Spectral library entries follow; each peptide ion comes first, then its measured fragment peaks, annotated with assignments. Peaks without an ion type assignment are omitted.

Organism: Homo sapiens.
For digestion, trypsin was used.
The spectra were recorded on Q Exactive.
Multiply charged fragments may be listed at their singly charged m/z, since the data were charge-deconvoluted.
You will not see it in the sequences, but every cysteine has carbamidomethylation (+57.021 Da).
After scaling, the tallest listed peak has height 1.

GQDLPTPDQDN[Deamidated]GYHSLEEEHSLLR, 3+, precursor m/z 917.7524
136.077|0.32 (immonium Y)
169.063|0.14 (b2-NH3)
171.114|0.23 (int(PT-CO))
173.130|0.40 (int(SL-CO))
175.121|0.39 (y1)
185.094|0.08 (int(PD-CO))
186.089|0.40 (b2)
199.109|0.13 (int(PT))
201.125|0.23 (int(SL))
213.088|0.13 (int(PD))
216.099|0.12 (int(QD-CO))
227.177|0.09 (int(LL))
244.095|0.10 (int(QD))
284.090|0.39 (b3-NH3)
301.117|1.00 (b3)
341.147|0.11 (int(PDQ))
357.180|0.08 (int(QDL))
456.175|0.13 (int(PDQD))
488.322|0.08 (y4)
571.205|0.11 (int(PDQDN[Deamidated]))
625.382|0.18 (y5)
754.418|0.09 (y6)
842.915|0.15 (y14²⁺)
883.466|0.21 (y7)
955.935|0.09 (y16-NH3²⁺)
1012.515|0.16 (y8)
1125.591|0.12 (y9)
1212.631|0.48 (y10)
1349.693|0.27 (y11)
1569.770|0.35 (y13)
1684.792|0.14 (y14)
2121.947|0.08 (y18-H2O)
2139.970|0.86 (y18)
Probability: 0.98